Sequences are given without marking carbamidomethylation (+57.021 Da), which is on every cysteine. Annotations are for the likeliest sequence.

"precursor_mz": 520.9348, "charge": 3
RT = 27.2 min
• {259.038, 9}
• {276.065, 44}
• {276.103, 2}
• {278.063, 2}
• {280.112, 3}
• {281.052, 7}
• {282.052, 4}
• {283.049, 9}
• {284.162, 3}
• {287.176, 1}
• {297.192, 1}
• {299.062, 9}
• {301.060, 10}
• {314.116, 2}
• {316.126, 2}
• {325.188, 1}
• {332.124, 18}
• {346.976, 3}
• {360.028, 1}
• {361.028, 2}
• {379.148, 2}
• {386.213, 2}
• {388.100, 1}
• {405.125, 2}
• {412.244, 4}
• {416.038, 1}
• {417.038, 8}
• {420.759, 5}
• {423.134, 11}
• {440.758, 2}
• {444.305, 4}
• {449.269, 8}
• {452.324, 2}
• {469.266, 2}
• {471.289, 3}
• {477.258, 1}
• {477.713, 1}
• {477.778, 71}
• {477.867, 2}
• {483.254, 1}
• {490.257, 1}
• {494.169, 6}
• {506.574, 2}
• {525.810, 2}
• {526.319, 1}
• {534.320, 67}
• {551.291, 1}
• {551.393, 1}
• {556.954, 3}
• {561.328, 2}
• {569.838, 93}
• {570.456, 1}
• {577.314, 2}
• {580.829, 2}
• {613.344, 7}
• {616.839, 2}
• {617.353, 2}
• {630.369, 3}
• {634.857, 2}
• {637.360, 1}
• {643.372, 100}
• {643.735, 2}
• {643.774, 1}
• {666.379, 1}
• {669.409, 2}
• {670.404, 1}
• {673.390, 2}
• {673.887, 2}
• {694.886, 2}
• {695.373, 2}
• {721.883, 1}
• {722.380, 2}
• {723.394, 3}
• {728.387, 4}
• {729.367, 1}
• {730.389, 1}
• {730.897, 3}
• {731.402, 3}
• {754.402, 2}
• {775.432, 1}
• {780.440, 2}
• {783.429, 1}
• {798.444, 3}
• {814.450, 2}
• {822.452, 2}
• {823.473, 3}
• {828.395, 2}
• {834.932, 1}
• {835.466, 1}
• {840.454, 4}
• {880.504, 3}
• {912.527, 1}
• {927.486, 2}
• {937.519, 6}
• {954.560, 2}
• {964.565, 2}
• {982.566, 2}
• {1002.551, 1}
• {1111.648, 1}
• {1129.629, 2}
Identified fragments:
mz,ion
643.37,y12^2
569.84,y11^2
477.78,y9^2
534.32,y10^2
276.07,b2
423.13,b3
449.27,y8^2
613.34,y5-NH3
937.52,y9-NH3
494.17,b4
420.76,y7^2
444.31,y3
412.24,y7-NH3^2
723.39,y13^2
630.37,y5
823.47,y7-NH3
880.50,y8-NH3
525.81,y10-NH3^2
440.76,y8-NH3^2
405.13,b3-H2O
634.86,y12-NH3^2
469.27,y9-NH3^2
561.33,y11-NH3^2
287.18,y4^2
325.19,internal-LGGP
What it could be:
  DCFALGGPLGELRR | confident, 99%
Precursor mass error: -3.4 ppm
Intensity explained: 70%
Bond coverage: 10 of 13
Protein's organism: Myxococcus xanthus

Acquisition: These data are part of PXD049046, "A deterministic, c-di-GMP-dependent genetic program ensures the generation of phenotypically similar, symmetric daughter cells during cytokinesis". Taxonomy: Myxococcus xanthus. The study asks how the diguanylate cyclase DmxA is recruited to the cell division site in Myxococcus xanthus and how its cytokinesis-timed c-di-GMP burst yields phenotypically similar daughter cells. Proximity labelling with miniTurbo-tagged baits (DmxA, FtsK) versus an sfGFP-miniTurbo control was used in cephalexin-treated cells to find divisome partners. The sample: material: cells; treatment: biotin 100 µM and cephalexin 35 µg/ml; time: 4 h; medium: 1% CTT liquid medium; extract: streptavidin enrichment of biotinylated proteins, on-bead tryptic digest. The proteins underwent trypsin digestion. Fragmentation by HCD; spectra measured on Orbitrap Exploris 480.